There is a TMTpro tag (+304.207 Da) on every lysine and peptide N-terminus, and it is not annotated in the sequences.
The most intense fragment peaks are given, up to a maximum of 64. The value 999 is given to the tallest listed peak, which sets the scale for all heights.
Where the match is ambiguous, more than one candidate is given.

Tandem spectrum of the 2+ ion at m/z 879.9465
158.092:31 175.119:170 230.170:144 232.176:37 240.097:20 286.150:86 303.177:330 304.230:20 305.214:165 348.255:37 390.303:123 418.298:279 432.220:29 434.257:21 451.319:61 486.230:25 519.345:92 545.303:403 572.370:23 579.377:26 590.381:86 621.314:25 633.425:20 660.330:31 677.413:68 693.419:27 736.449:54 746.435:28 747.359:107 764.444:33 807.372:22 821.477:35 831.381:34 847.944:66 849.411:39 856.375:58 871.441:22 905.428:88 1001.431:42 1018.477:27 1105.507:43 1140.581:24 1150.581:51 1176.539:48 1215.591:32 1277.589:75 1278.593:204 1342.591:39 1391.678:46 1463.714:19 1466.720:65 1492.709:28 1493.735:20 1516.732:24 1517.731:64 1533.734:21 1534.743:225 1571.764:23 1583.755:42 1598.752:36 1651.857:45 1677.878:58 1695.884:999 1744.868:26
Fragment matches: 175.119 y(1) +R | 303.177 y(2) +Q | 432.220 y(3) +E | 545.303 y(4) +L | 660.330 y(5) +D | 747.359 y(6) +S | 418.298 b(1) +L | 519.345 b(2) +T | 590.381 b(3) +A | 677.413 b(4) +S | 764.444 b(5) +S | 158.092 y(1)-NH3 | 286.150 y(2)-NH3 | 831.381 y(7)-NH3 | 1018.477 y(9)-CH4SO | 1105.507 y(10)-CH4SO | 1176.539 y(11)-CH4SO | 1277.589 y(12)-CH4SO | 572.370 b(3)-H2O | 746.435 b(5)-H2O | 1150.581 b(9)-CH4SO | 390.303 a(1) | 736.449 a(5) | 847.944 p-CH4SO++ | 305.214 tag ion
What it could be:
* LTASSM[+15.9949]TSDLEQR, 99%
Modifications: oxidation on M6; Chemical formula: C65[13C]7H124N18[15N]2O28S; Calculated mass: 1757.8790 Da; Explained intensity: 47%; Residues whose order the peaks leave open: M6-T7

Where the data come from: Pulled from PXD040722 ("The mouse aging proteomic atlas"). Biological source: Mus musculus. Conditions of this sample: strain: C57BL/6J; genotype: wild type; mixed in run: ages 6, 15, 24 and 30 months. The protein sample was treated with trypsin for digestion. Run on Orbitrap Fusion Lumos.